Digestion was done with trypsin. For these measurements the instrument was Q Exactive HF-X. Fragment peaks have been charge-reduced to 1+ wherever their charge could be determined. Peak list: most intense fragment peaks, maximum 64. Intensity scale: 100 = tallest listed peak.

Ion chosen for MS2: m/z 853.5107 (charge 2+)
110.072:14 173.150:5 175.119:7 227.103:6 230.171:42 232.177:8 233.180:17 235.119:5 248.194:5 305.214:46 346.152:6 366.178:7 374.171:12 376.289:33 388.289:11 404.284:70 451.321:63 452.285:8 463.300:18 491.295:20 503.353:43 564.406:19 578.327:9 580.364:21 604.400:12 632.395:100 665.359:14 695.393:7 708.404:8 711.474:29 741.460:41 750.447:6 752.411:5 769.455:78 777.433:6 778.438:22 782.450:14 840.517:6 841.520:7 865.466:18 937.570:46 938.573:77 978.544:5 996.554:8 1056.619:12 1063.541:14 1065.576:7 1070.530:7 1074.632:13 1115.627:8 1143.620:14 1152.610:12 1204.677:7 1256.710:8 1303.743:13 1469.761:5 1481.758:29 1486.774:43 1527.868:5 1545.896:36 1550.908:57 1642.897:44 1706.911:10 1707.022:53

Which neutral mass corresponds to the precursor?
1705.007 Da [(m/z − 1.00728) × 2].

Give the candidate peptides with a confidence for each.
[TMTpro]-VVEHPEFLK[TMTpro]
Probability correct: 0.99

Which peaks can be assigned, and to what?
110.072 [imm. H], 305.214 [intact tag], 366.178 [int(VEH)], 374.171 [int(PEF)], 376.289 [a1], 404.284 [b1], 451.321 [y1], 503.353 [b2], 564.406 [y2], 604.400 [a3], 632.395 [b3], 711.474 [y3], 741.460 [a4], 769.455 [b4], 840.517 [y4], 937.570 [y5], 1056.619 [y6-H2O], 1074.632 [y6]

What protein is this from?
Gelsolin (GSN, P06396), residues 53 to 61; the same sequence is also encoded elsewhere (other genes: 1).